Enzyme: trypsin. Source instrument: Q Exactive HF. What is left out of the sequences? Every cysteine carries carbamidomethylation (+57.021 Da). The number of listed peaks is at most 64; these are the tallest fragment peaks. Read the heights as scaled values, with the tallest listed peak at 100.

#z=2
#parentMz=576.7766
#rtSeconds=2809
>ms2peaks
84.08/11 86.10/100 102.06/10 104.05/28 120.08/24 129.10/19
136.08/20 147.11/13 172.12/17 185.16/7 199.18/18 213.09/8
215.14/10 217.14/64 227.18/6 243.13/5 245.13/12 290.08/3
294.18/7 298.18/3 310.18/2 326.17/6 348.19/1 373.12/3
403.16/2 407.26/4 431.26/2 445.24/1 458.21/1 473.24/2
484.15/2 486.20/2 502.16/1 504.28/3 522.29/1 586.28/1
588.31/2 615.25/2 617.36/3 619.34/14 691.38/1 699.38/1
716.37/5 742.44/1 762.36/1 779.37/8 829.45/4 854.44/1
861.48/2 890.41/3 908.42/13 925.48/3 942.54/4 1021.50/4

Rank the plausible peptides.
MLECPDIFK 0.99

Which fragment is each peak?
147.11 y1 +K
294.18 y2 +F
407.26 y3 +I
522.29 y4 +D
619.34 y5 +P
310.18 y5^2
779.37 y6 +C
908.42 y7 +E
1021.50 y8 +L
245.13 b2 +ML
129.10 y1-H2O
504.28 y4-H2O
890.41 y7-H2O
217.14 a2
213.09 internal PD
215.14 internal LE-CO
243.13 internal LE
290.08 internal EC
326.17 internal PDI
373.12 internal CPD
403.16 internal LEC
473.24 internal PDIF
486.20 internal CPDI
502.16 internal ECPD
84.08 K-NH3 immonium
86.10 L/I immonium
102.06 E immonium
104.05 M immonium
120.08 F immonium

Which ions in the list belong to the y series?
y1, y2, y3, y4, y5, y6, y7 and y8.

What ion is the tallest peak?
The annotation at m/z 86.10 is L/I immonium, which stands for the immonium ion of leucine or isoleucine.

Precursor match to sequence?
A theoretical m/z of 576.7750 puts the error at +2.7 ppm.

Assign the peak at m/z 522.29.
m/z 522.29 is due to y4, that is, the last 4 residues (DIFK), charge 1+.